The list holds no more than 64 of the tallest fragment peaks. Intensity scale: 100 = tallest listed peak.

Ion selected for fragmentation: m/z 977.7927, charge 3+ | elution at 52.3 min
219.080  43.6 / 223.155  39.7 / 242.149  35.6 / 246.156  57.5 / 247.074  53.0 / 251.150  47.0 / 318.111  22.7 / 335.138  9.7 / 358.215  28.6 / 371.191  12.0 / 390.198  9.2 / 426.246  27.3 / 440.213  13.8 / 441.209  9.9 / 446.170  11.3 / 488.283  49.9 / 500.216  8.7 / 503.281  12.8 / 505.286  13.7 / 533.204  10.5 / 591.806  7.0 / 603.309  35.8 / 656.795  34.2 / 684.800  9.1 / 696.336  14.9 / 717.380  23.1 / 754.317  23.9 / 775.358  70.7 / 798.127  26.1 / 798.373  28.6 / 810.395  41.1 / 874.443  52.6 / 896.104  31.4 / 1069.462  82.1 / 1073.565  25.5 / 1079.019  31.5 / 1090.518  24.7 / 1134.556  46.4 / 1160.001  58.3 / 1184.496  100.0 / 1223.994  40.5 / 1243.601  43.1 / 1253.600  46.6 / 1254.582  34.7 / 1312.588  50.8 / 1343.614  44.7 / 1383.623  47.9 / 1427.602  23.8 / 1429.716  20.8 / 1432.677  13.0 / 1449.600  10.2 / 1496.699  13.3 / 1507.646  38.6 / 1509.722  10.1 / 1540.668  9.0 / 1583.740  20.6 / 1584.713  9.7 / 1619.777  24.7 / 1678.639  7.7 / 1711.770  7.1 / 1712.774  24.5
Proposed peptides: {"DMAQSIYRPSKNLDKDMYGDDLEAR": "almost certain, 99%"}
Modified residues: none
Calculated monoisotopic mass: 2930.3539 Da
Mass error: +0.8 ppm
Share of listed intensity explained: 48%
Backbone bonds with an ion: 13 of 24
Precursor neutral mass: 2930.356 Da
Stretches of unproven order: D1-M2, I6-N12, M17-Y18, G19-D20, L22-E23, A24-R25
Peak annotations:
219.080	a2
246.156	y2
247.074	b2
318.111	b3
446.170	b4
488.283	y4
533.204	b5
603.309	y5
656.795	y11^2+
696.336	b12^2+
775.358	y7
810.395	b14^2+
874.443	b15^2+
1069.462	y9
1184.496	y10
1243.601	y21^2+
1312.588	y11
1343.614	b23^2+
1427.602	y12
1619.777	b14

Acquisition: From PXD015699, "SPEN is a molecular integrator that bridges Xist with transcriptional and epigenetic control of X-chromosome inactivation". Sample: Mus musculus. The study asks how the Xist-binding protein SPEN mediates gene silencing during X-chromosome loss of activity in mouse embryos and embryonic stem cells. Proteomics after GFP-trap pull-down from nuclear extracts was used to identify protein partners of SPEN's SPOC domain. Recorded for this sample: material: nuclear extract; extract: GFP-trap immunoprecipitate. enzyme=trypsin. The peptide ions were fragmented by HCD; the mass spectrometer was Q Exactive HF-X.